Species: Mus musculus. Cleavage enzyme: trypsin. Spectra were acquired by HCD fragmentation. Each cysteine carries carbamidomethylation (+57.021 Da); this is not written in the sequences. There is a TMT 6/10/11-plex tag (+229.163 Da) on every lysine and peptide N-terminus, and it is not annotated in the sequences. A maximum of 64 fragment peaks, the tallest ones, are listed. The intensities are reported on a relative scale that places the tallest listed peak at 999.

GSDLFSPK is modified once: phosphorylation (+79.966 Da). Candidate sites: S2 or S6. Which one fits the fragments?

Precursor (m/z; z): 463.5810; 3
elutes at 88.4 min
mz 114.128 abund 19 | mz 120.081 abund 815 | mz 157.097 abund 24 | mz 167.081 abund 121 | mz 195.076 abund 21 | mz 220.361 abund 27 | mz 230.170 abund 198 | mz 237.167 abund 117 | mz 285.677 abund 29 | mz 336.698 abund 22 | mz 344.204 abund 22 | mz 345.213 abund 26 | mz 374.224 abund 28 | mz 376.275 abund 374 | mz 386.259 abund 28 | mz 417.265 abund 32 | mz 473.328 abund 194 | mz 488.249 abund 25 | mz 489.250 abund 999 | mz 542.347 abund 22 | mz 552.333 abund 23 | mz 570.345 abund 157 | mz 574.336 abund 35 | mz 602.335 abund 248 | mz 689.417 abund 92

The modification must be on S6, not on S2, to fit b2 at 374.224, b3 at 489.250 and b4 at 602.335. S6 is the site: GSDLFS(ph)PK.

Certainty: 99%
Peak labels: 489.250 (b3); 120.081 (imm(F)); 376.275 (y1); 602.335 (b4); 230.170 (tag ion); 473.328 (y2); 237.167 (y2²⁺); 689.417 (y4-H3PO4); 574.336 (a4); 374.224 (b2); 345.213 (y4-H3PO4²⁺); 542.347 (y3-H3PO4)